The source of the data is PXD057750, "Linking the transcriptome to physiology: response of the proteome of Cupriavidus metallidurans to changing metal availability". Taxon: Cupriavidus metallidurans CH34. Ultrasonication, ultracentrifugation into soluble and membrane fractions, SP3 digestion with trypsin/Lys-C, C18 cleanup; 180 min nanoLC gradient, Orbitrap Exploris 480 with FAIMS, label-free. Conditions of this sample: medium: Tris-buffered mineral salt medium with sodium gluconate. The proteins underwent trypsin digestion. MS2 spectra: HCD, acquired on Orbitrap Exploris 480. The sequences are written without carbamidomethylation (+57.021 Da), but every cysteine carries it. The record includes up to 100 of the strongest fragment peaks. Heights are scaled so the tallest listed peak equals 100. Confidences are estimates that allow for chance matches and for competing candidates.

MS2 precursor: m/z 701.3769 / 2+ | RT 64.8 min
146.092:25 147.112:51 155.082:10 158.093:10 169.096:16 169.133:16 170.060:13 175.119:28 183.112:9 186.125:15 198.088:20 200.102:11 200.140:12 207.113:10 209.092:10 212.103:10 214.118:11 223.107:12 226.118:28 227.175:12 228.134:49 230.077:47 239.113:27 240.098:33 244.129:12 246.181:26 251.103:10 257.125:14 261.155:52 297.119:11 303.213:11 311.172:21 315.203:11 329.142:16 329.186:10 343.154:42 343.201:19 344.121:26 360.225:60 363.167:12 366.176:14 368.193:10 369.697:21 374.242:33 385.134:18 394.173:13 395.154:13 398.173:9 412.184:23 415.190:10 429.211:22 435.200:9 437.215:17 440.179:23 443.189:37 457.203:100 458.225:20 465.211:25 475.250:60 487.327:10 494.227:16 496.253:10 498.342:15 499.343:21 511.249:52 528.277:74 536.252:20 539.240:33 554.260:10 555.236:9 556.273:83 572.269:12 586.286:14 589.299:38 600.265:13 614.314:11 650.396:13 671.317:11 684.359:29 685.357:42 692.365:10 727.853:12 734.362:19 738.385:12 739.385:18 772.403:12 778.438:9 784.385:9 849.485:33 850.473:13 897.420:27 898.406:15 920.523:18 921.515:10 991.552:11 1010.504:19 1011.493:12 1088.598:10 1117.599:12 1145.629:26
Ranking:
#1 QQGPAAAQYIINK (high)
Molecular formula: C62H100N18O19
Monoisotopic mass: 1400.7412 Da
Mass error: -1.4 ppm
Explained intensity: 28%
Backbone bonds with an ion: 11 of 12
From protein: Leucine/isoleucine/valine transporter subunit, periplasmic-binding component of ABC superfamily (livK1, Q1LKG9)
Position in protein: 152-164
Neutral mass: 1400.739 Da
Residues the ladder does not order: none
Interpreted peaks:
| m/z | ion |
|---|---|
| 261.155 | y2 |
| 147.112 | y1 |
| 374.242 | y3 |
| 849.485 | y7 |
| 240.098 | b2-NH3 |
| 226.118 | internal GPA |
| 897.420 | b9-H2O |
| 239.113 | b2-H2O |
| 1145.629 | y11 |
| 465.211 | b5-NH3 |
| 311.172 | internal PAAA |
| 536.252 | b6-NH3 |
| 1010.504 | b10-H2O |
| 734.362 | b8-H2O |
| 920.523 | y8 |
| 898.406 | b9-NH3 |
| 257.125 | b2 |
| 394.173 | b4-NH3 |
| 650.396 | y5 |
| 244.129 | y2-NH3 |
| 363.167 | internal AQY |
| 1011.493 | b10-NH3 |
| 214.118 | internal AAA |
| 297.119 | b3-NH3 |
| 991.552 | y9 |
| 692.365 | p-H2O 2+ |
| 1088.598 | y10 |
| 487.327 | y4 |
| 778.438 | y6 |